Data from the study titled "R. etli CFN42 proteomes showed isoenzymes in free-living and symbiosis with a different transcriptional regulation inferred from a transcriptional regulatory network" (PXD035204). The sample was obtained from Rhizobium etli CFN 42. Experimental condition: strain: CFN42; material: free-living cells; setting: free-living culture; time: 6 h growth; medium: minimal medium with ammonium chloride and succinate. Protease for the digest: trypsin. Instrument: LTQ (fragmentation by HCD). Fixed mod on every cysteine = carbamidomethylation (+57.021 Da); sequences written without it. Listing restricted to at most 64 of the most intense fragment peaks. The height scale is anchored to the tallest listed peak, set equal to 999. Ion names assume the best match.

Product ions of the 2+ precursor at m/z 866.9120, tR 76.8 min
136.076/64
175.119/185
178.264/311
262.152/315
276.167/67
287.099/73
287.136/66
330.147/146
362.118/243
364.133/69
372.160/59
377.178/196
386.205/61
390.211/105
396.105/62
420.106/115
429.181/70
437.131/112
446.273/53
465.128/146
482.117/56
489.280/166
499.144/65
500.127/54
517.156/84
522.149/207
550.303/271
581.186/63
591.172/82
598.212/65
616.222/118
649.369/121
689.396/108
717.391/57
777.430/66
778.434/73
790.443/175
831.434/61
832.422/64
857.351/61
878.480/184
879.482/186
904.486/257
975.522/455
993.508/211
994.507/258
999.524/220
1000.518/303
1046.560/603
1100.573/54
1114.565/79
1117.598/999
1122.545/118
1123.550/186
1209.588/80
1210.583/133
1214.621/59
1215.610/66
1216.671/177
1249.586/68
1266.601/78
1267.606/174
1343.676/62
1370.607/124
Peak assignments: 175.119 [y1]; 276.167 [y2]; 287.099 [internal-N(deam)GN]; 287.136 [internal-ANT]; 390.211 [y3]; 489.280 [y4]; 499.144 [b5-H2O]; 500.127 [b5-NH3]; 517.156 [b5]; 550.303 [y11-H2O 2+]; 598.212 [b6-H2O]; 616.222 [b6]; 689.396 [y6]; 790.443 [y7]; 904.486 [y8]; 975.522 [y9]; 1046.560 [y10]; 1100.573 [y11-NH3]; 1117.598 [y11]; 1216.671 [y12]
Peptide call: DDN(deam)GNVAAANTTVVNTR
Conf.: 85%
Alternative assignments: DDNGN(deam)VAAANTTVVNTR (prob. 5%)
These differ only in where the modification sits.
Elemental formula: C68H113N23O30; Theoretical neutral mass: 1731.8024 Da; Error: +4.1 ppm; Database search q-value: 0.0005; Source protein: mannose-1-phosphate guanylyltransferase (noeJ, Q2K578); Organism: Rhizobium etli; Measured neutral mass: 1731.809 Da